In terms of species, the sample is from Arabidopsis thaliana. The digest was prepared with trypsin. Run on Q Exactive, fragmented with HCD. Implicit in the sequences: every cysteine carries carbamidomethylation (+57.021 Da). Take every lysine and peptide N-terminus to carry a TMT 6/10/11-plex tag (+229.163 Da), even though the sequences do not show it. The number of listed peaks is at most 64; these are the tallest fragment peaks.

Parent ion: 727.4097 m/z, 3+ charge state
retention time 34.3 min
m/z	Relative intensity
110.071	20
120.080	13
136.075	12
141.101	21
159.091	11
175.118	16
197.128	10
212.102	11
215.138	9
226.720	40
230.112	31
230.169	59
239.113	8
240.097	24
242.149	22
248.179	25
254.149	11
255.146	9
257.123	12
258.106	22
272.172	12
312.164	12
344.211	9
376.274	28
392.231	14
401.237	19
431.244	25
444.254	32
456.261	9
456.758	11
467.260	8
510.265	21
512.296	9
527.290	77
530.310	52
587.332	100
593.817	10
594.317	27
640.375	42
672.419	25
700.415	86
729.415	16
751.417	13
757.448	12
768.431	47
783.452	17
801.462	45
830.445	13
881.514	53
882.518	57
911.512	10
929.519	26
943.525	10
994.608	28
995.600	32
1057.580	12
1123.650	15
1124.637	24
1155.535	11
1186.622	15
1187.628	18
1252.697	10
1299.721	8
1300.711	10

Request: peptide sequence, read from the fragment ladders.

Since the precursor at m/z 727.4097 has charge 3+, its neutral mass is 2179.207 Da.

Series: y; read from: C-terminus; start: water plus a proton (19.018):
y1 175.118: +156.100 = R
y2 272.172: +97.054 = P
y ion 527.290: +255.118 = a gap, not read here
y ion 640.375: +113.085 = L/I
y ion 768.431: +128.056 = Q
y ion 881.514: +113.083 = L/I
y ion 994.608: +113.094 = L/I
y ion 1123.650: +129.042 = E
From the final y ion to the full peptide (MH+): 1056.56 = a gap, not read here

For the b series, read from the N-terminus and start from a proton (1.007):
b1 344.211: +343.204 = N with the terminal +229.16
b2 431.244: +87.033 = S
b3 530.310: +99.066 = V
b4 587.332: +57.022 = G
b5 700.415: +113.083 = L/I
b6 801.462: +101.047 = T
b7 929.519: +128.057 = Q
b8 1057.580: +128.061 = Q
b9 1186.622: +129.042 = E

Partial sequence: NSVGLTQQELLQL{255.118}PR. Mass does not tell L from I, so L stands for either.

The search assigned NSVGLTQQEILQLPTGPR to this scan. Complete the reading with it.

PTG weighs 255.122, for the gap of 255.118.
Whole peptide: calculated 2179.216 Da, measured 2179.207.

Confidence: confident, 99%
Annotated peaks:
* 587.332 = b(4)
* 700.415 = b(5)
* 527.290 = y(5)
* 230.169 = intact tag
* 882.518 = y(8) M+1
* 881.514 = y(8)
* 530.310 = b(3)
* 768.431 = y(7)
* 801.462 = b(6)
* 640.375 = y(6)
* 995.600 = y(9) M+1
* 230.112 = internal-TQ
* 994.608 = y(9)
* 929.519 = b(7)
* 431.244 = b(2)
* 672.419 = a(5)
* 240.097 = internal-QE-18
* 242.149 = internal-LQ
* 258.106 = internal-QE
* 510.265 = y(5)-17
* 1187.628 = b(9) M+1
* 783.452 = b(6)-18
* 175.118 = y(1)
* 1186.622 = b(9)
* 1123.650 = y(10)
* 257.123 = internal-QQ
* 312.164 = y(3)-17
* 272.172 = y(2)
* 1057.580 = b(8)
* 212.102 = internal-TQ-18
* 197.128 = internal-LT-18
* 911.512 = b(7)-18
* 344.211 = b(1)
* 512.296 = b(3)-18
* 255.146 = y(2)-17
* 215.138 = internal-LT